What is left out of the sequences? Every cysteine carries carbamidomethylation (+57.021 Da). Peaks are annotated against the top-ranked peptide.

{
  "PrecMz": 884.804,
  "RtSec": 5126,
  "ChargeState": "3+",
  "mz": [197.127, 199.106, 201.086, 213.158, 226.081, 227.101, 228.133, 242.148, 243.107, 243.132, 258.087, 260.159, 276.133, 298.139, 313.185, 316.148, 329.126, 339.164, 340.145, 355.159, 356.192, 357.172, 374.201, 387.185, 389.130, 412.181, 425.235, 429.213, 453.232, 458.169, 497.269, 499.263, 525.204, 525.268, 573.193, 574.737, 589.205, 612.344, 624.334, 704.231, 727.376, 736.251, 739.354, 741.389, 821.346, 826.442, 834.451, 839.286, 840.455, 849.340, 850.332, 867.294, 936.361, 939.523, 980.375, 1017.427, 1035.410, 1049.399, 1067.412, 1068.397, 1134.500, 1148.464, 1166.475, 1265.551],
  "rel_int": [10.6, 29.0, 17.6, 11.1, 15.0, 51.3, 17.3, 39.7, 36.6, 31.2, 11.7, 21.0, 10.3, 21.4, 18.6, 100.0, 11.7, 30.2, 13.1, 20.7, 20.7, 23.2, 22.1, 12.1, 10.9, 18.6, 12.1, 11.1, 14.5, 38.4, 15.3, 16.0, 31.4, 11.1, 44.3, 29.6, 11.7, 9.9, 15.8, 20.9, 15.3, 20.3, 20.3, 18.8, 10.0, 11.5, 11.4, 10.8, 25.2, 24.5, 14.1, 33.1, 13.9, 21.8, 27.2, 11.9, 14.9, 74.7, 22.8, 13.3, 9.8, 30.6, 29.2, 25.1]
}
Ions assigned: 316.148 = y3 +PEA, 387.185 = y4 +A, 313.185 = b3 +IAQ, 499.263 = b4 +W, 612.344 = b5 +L, 741.389 = b6 +E, 840.455 = b7 +V, 939.523 = b8 +V, 201.086 = y2-H2O, 298.139 = y3-H2O
Ranked matches:
1. IAQWLEVVPEQGIVDLSFQLAPEA [probable, 90%]
Mods: none; Monoisotopic mass: 2651.3847 Da; Matched intensity: 18%; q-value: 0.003; From protein: Alpha-2-macroglobulin-like protein 1 (A2ML1, A8K2U0); Protein positions: 168-191; Observed mass: 2651.390 Da; Termini: one end was not made by the enzyme

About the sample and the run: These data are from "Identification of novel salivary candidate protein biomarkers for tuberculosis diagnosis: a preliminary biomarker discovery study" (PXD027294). Sample source (organism): Homo sapiens. Salivary proteins methanol/chloroform precipitated, FASP trypsin digestion, C18 desalting; nanoLC C18 (60 min 6-40% acetonitrile gradient) on Q Exactive Orbitrap, top-10 data-dependent acquisition, positive mode. Sample details: material: saliva. Enzyme: trypsin. Note that the data were acquired on Q Exactive with HCD fragmentation.